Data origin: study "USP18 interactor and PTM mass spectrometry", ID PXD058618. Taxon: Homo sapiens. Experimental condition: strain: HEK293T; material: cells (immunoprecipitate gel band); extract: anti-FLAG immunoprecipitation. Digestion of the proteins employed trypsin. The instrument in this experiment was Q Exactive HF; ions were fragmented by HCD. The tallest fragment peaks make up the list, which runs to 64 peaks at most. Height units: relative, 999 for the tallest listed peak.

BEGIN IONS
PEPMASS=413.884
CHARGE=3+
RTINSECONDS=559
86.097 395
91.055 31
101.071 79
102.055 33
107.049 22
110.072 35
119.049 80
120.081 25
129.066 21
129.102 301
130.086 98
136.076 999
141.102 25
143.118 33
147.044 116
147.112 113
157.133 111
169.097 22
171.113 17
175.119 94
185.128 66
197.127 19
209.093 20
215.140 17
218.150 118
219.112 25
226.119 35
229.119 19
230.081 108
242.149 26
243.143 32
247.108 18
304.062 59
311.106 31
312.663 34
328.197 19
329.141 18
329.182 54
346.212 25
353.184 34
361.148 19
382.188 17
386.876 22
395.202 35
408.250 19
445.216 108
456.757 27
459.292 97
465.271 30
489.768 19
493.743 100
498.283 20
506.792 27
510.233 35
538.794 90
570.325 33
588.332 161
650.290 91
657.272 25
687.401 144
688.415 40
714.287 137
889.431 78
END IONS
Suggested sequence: YM(+15.99)NKVELQAK, near certain, 99%
Formula: C54H90N14O17S
Explained intensity: 63%
Precursor neutral mass: 1238.630 Da
Order not shown by the fragments: none
Explained peaks: 147.112 is y1, 218.150 is y2, 346.212 is y3, 459.292 is y4, 588.332 is y5, 687.401 is y6, 408.250 is y7++, 465.271 is y8++, 538.794 is y9++, 311.106 is b2, 129.102 is y1-H2O, 130.086 is y1-NH3, 328.197 is y3-H2O, 329.182 is y3-NH3, 570.325 is y5-H2O, 456.757 is y8-NH3++, 506.792 is y9-CH4SO++, 247.108 is b2-CH4SO, 361.148 is b3-CH4SO, 229.119 is internal VE, 242.149 is internal LQ, 243.143 is internal NK, 86.097 is Imm-L/I, 101.071 is Imm-Q, 102.055 is Imm-E, 136.076 is Imm-Y